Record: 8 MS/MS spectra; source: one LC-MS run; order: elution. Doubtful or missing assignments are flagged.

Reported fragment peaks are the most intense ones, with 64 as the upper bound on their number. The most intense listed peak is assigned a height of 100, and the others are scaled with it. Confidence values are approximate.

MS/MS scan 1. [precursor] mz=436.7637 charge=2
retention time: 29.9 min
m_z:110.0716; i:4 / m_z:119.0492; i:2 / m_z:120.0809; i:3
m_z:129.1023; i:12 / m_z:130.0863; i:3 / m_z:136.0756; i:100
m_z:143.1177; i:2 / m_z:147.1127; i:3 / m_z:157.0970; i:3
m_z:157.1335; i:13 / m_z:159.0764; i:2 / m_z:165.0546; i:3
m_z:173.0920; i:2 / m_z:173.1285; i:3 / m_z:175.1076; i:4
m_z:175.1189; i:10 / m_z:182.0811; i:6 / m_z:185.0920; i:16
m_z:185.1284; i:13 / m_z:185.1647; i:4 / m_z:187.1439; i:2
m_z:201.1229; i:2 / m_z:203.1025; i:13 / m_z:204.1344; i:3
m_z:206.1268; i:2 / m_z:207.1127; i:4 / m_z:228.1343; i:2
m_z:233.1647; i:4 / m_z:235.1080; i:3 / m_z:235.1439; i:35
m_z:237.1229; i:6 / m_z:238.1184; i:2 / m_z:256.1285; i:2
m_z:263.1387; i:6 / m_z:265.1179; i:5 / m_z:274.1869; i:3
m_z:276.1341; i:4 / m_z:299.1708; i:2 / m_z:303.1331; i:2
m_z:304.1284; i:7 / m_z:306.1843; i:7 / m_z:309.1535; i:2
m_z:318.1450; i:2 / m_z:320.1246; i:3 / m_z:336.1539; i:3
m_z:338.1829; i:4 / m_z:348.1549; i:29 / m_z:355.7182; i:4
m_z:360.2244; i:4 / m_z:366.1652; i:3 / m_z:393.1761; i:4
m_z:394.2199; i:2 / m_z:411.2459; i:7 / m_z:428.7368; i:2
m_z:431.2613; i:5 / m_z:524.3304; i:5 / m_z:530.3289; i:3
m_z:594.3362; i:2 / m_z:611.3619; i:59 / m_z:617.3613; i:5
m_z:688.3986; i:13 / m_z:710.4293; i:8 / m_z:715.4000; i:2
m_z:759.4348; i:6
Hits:
- LAASVAGVGK: 90%
Mass error: +0.1 ppm
Intensity explained: 17%
Cleavages seen: 8 of 9
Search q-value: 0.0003
Order not shown by the fragments: G7-V8
Matched peaks: [(147.11, "y1"), (204.13, "y2"), (360.22, "y4"), (431.26, "y5"), (530.33, "y6"), (617.36, "y7"), (688.40, "y8"), (759.43, "y9"), (185.13, "b2"), (129.10, "y1-H2O"), (130.09, "y1-NH3"), (157.13, "a2")]
Probable co-eluting peptide: YVSLHVR (2+), giving y1 175.12, b2 263.14, y2 274.19, y3 411.25, y4 524.33, y5 611.36, y6 710.43

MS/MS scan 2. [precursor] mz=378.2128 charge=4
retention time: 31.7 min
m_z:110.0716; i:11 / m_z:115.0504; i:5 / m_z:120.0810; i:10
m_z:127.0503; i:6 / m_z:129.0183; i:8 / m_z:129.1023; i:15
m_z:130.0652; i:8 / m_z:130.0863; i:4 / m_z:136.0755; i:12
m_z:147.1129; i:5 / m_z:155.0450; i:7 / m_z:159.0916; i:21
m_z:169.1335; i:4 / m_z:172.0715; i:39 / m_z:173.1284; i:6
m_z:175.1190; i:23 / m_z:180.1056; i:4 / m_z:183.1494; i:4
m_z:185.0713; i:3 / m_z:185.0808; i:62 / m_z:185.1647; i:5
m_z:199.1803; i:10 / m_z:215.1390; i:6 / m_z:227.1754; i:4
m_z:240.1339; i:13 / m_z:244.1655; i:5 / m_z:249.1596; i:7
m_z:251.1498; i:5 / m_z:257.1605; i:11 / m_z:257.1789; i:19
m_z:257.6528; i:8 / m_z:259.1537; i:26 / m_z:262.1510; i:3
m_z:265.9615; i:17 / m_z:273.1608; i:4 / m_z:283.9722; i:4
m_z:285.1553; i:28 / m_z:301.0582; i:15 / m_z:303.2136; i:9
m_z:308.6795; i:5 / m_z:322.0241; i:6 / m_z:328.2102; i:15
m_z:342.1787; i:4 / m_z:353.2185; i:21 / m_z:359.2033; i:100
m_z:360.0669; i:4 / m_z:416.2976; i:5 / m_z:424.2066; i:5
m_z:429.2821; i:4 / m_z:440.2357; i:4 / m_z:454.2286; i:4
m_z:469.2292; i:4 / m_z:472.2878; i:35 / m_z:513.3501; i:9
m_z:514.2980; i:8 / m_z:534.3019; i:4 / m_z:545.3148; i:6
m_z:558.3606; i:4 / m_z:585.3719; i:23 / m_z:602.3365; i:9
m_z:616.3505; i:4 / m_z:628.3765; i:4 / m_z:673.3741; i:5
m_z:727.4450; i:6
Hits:
- IIHTSVWAGQK[GG]R: 90%
Mass error: +0.6 ppm
Intensity explained: 13%
Cleavages seen: 5 of 11
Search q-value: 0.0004
Order not shown by the fragments: H3-W7, Q10-K11
Matched peaks: [(175.12, "y1"), (545.31, "y3"), (273.16, "y3++"), (602.34, "y4"), (673.37, "y5"), (227.18, "b2"), (534.30, "b5-H2O"), (199.18, "a2"), (110.07, "imm H"), (159.09, "imm W")]

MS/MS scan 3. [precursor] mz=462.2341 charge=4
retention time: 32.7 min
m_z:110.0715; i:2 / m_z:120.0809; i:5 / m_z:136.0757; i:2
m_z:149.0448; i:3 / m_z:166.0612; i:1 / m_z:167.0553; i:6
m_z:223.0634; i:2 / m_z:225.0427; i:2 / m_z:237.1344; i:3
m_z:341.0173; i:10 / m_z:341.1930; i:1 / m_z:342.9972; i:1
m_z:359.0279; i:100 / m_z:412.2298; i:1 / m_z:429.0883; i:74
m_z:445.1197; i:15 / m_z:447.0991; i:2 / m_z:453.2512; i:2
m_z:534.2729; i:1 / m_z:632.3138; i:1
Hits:
- VHLGPPHQSNFGYAHGK: 90%
Mass error: +0.1 ppm
Intensity explained: 7%
Cleavages seen: 5 of 16
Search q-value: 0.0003
Order not shown by the fragments: V1-H2, L3-N10, G12-Y13, H15-K17
Matched peaks: [(341.19, "y3"), (412.23, "y4"), (632.31, "y6"), (237.13, "b2"), (534.27, "b10++"), (110.07, "imm H"), (120.08, "imm F"), (136.08, "imm Y")]

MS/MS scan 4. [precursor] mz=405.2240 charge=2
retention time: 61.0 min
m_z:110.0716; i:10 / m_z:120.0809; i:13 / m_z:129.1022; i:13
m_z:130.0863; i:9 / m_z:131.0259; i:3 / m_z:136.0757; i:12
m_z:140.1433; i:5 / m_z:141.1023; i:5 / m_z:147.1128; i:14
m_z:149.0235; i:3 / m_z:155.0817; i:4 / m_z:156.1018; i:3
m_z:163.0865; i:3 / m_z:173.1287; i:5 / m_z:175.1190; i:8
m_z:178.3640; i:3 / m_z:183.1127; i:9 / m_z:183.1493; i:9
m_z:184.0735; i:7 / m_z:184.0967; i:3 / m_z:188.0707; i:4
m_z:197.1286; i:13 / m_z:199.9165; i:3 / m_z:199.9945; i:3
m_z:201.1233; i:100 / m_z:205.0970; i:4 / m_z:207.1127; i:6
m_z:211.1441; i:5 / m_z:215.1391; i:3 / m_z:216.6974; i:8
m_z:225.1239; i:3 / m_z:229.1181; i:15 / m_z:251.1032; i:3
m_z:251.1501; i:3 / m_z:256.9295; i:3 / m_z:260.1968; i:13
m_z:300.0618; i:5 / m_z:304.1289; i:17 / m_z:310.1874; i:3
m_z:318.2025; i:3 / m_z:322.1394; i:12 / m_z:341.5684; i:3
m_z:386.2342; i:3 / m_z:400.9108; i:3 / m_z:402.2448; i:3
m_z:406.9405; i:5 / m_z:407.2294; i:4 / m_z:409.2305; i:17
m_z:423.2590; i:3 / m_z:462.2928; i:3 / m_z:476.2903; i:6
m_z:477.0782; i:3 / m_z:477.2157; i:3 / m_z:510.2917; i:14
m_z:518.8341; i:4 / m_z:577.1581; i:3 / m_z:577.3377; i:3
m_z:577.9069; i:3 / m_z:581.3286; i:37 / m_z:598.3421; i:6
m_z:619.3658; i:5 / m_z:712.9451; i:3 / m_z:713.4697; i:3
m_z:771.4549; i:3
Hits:
- DLASYIK: 75%
- DIASYLK: 25%
Matched peaks (top candidate): [(147.11, "y1"), (260.20, "y2"), (423.26, "y3"), (510.29, "y4"), (581.33, "y5"), (229.12, "b2"), (129.10, "y1-H2O"), (130.09, "y1-NH3"), (201.12, "a2"), (251.10, "SY internal"), (304.13, "ASY-H2O internal"), (322.14, "ASY internal"), (136.08, "imm Y")]

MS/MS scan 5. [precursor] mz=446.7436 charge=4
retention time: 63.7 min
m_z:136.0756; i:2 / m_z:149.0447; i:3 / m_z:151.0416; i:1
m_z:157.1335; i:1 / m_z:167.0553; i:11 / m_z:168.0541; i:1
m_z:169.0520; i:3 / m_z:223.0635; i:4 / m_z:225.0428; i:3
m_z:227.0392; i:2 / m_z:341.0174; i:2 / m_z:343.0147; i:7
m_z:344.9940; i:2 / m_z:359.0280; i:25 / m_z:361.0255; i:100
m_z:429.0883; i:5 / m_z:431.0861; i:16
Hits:
- ALQIHYPDIHGPTPPK: 60%
Matched peaks: [(157.13, "a2"), (136.08, "imm Y")]

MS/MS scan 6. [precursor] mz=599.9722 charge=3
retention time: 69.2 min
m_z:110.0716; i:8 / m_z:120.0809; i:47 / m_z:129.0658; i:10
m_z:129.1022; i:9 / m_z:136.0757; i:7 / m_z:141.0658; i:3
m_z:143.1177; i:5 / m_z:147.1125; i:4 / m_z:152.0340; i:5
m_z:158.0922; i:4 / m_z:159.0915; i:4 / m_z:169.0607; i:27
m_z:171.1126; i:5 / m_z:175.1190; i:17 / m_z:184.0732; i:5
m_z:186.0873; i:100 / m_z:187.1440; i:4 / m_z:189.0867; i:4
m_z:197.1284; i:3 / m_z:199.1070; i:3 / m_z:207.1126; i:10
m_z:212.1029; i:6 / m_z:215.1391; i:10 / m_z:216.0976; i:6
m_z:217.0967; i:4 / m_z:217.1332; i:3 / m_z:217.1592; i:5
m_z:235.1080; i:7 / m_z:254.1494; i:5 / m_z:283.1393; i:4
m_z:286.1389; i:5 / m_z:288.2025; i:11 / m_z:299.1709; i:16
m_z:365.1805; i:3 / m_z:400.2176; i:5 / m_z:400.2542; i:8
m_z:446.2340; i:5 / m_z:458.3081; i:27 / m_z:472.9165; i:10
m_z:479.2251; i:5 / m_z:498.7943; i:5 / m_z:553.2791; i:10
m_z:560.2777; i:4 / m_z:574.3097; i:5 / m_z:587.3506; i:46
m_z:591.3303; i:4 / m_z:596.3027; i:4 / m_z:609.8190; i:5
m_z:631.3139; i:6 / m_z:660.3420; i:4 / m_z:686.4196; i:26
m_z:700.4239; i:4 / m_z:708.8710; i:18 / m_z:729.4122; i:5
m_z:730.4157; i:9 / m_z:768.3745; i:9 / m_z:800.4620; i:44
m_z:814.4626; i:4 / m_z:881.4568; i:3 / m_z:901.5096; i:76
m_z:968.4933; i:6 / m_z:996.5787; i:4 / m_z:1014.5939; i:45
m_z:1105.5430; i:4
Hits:
- FSFPTIHSIHANPSSR: 99%
Mass error: -0.6 ppm
Intensity explained: 25%
Cleavages seen: 12 of 15
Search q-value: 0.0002
Order not shown by the fragments: F1-S2, P13-S15
Matched peaks: [(175.12, "y1"), (446.23, "y4"), (560.28, "y5"), (631.31, "y6"), (768.37, "y7"), (881.46, "y8"), (968.49, "y9"), (1105.54, "y10"), (553.28, "y10++"), (609.82, "y11++"), (660.34, "y12++"), (708.87, "y13++"), (472.92, "y13+++"), (235.11, "b2"), (479.23, "b4"), (158.09, "y1-NH3"), (217.10, "b2-H2O"), (207.11, "a2"), (283.14, "ANP internal"), (110.07, "imm H"), (120.08, "imm F")]
Probable co-eluting peptide: GQLTNVEGIIR (2+), giving b2 186.09, y2 288.20, b3 299.17, b4 400.22, y4 458.31, y5 587.35, y6 686.42, y7 800.46, y8 901.51, y9 1014.59

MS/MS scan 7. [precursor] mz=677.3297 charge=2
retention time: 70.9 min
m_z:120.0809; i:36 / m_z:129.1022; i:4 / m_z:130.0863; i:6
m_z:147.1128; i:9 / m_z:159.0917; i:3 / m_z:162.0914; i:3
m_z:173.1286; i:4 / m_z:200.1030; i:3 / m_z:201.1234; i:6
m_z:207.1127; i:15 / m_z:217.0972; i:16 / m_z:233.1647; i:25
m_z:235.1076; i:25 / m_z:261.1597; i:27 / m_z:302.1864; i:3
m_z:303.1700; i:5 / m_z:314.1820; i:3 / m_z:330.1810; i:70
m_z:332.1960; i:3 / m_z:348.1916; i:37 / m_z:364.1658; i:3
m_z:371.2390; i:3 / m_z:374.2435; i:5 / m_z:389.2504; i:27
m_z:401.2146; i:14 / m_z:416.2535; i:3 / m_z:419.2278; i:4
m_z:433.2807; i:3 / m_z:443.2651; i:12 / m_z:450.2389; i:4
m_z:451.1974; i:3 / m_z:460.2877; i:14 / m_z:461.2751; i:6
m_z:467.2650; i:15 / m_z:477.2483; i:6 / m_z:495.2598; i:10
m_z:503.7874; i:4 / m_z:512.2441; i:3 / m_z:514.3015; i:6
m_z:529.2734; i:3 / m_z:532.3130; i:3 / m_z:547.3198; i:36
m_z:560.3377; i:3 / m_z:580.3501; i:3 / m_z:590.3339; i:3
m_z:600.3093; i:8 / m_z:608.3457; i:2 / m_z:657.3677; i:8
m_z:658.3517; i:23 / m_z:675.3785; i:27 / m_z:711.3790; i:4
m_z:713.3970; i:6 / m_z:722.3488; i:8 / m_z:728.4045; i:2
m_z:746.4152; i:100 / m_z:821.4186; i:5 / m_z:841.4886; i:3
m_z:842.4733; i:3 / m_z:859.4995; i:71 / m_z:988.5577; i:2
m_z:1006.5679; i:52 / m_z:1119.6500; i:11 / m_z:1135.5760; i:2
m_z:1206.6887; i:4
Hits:
- MSSGGLVSALSGC[Carbamidomethyl]K: 90%
Mass error: +1.5 ppm
Intensity explained: 5%
Cleavages seen: 6 of 13
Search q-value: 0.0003
Order not shown by the fragments: M1-S2, S3-L6, S8-L10, G12-C13
Matched peaks: [(147.11, "y1"), (364.17, "y3"), (451.20, "y4"), (722.35, "y7"), (821.42, "y8"), (1135.58, "y12"), (129.10, "y1-H2O"), (130.09, "y1-NH3")]

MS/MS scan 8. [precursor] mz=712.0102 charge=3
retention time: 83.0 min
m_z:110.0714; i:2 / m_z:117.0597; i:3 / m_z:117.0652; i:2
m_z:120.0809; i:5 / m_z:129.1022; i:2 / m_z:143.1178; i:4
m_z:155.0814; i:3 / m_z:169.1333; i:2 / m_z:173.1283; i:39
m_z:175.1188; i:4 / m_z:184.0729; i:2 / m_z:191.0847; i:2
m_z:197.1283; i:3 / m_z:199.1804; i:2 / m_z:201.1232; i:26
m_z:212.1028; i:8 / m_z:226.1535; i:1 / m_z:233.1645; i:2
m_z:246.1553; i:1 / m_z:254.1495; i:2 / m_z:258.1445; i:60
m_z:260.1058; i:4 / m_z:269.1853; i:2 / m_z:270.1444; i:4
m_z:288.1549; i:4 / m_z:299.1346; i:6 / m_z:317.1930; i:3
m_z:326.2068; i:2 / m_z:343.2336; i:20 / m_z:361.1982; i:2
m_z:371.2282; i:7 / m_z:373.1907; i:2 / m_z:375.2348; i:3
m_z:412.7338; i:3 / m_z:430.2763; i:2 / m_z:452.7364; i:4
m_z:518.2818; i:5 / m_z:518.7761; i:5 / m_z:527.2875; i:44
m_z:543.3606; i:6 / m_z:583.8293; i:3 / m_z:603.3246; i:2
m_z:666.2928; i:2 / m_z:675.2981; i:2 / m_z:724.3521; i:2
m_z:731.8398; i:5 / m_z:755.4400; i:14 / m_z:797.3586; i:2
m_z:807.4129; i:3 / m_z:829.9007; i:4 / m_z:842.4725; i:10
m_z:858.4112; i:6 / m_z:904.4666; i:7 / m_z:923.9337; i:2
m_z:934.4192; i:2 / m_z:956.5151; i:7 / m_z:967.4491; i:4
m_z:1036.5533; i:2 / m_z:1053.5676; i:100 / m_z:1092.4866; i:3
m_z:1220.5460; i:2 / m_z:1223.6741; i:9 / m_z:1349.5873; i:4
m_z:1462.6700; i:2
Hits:
- SISMGPVIEQGTHFC[Carbamidomethyl]DLSR: 99%
Mass error: +4.9 ppm
Intensity explained: 25%
Cleavages seen: 12 of 18
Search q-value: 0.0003
Order not shown by the fragments: S1-I2, P6-V7, G11-T12, F14-D16, L17-S18
Matched peaks: [(175.12, "y1"), (375.23, "y3"), (797.36, "y6"), (934.42, "y7"), (1092.49, "y9"), (1220.55, "y10"), (1349.59, "y11"), (675.30, "y11++"), (1462.67, "y12"), (731.84, "y12++"), (829.90, "y14++"), (858.41, "y15++"), (923.93, "y16++"), (967.45, "y17++"), (201.12, "b2"), (288.15, "b3"), (666.29, "y11-H2O++"), (270.14, "b3-H2O"), (173.13, "a2"), (254.15, "GPV internal"), (110.07, "imm H"), (120.08, "imm F")]

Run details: The specimen is from Phaffia rhodozyma. Experimental condition: strain: CBS 6938; material: cells; time: 12 h culture; extract: K-ε-GG ubiquitin remnant peptide enrichment. Digestion: trypsin. Acquired on Q Exactive HF-X with HCD.